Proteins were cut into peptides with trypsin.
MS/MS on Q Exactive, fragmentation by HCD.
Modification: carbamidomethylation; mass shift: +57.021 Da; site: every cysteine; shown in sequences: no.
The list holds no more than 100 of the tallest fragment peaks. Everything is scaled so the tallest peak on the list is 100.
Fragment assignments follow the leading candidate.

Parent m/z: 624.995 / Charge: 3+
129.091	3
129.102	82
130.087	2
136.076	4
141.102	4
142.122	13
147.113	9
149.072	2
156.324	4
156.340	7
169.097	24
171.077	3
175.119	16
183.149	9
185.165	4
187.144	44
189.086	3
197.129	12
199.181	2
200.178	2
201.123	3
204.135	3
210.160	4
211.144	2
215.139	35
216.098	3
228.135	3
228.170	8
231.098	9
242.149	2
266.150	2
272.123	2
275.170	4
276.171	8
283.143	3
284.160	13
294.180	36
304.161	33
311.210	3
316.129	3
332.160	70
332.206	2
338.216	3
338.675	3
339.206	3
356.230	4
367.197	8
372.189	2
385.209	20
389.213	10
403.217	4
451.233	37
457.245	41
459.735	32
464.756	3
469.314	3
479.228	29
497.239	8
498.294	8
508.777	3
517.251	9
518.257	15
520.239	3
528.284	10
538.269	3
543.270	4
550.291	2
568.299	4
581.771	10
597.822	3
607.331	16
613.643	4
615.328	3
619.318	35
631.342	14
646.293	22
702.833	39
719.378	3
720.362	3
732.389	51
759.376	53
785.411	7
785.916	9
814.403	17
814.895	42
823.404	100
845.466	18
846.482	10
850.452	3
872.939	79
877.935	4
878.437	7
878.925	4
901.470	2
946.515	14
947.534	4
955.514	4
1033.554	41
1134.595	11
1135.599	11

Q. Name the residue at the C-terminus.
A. Arginine, written R.

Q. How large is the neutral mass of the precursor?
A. 1871.963 Da; that is (m/z − 1.00728) times 3.

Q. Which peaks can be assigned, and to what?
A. {"175.119": "y1 +R", "304.161": "y2 +E", "520.239": "y4 +SE", "338.675": "y5(2+) +R", "459.735": "y7(2+) +LE", "517.251": "y8(2+) +D", "581.771": "y9(2+) +E", "646.293": "y10(2+) +E", "702.833": "y11(2+) +I", "759.376": "y12(2+) +L", "823.404": "y13(2+) +Q", "872.939": "y14(2+) +V", "228.170": "b2 +KV", "356.230": "b3 +Q", "469.314": "b4 +L", "955.514": "b8", "785.411": "b13(2+)", "814.403": "y13-18(2+)", "814.895": "y13-17(2+)", "210.160": "b2-18", "211.144": "b2-17", "338.216": "b3-18", "339.206": "b3-17", "200.178": "a2", "619.318": "prec-17(3+)", "785.916": "b13(2+)+i"}

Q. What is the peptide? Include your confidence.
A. KVQLIEEDLERSEER
Confidence: 0.99
Competing matches: n/a

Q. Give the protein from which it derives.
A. Tropomyosin (PSYICH_LOCUS13360, A0A9P0GJV2), residues 91 to 105.

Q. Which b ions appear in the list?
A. b2, b3, b4, b8 and b13.